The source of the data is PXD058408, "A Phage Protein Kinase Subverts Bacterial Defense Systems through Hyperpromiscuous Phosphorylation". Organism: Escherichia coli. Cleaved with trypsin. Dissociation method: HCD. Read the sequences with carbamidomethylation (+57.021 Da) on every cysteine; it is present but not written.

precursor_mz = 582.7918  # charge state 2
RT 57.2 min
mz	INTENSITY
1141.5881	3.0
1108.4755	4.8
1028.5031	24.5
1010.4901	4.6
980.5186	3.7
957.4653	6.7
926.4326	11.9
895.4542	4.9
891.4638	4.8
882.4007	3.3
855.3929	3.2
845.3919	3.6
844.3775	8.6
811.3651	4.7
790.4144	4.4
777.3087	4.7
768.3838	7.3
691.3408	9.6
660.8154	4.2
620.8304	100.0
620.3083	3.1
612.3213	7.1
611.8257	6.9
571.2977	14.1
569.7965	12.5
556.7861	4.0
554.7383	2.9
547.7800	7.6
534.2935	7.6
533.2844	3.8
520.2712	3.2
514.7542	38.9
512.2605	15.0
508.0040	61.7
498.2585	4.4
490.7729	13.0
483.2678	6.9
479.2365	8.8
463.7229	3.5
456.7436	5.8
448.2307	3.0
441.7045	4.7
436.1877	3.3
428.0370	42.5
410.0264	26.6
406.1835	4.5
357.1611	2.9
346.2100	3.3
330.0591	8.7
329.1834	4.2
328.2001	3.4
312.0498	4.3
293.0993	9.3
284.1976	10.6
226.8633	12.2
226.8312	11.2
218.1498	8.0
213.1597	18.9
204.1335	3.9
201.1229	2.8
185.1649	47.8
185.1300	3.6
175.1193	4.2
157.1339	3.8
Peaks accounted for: 436.1877 is y3 +CEK, 620.3083 is y5 +AL, 691.3408 is y6 +A, 790.4144 is y7 +V, 891.4638 is y8 +T, 357.1611 is b4-H2O
Matches: {"AAMTVAALCEK": "90%"}
Modified residues: only the fixed ones
Theoretical neutral mass: 1163.5679 Da
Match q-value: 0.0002
Neutral mass: 1163.569 Da
Order taken from the database: A1-M3, A7-L8, C9-K11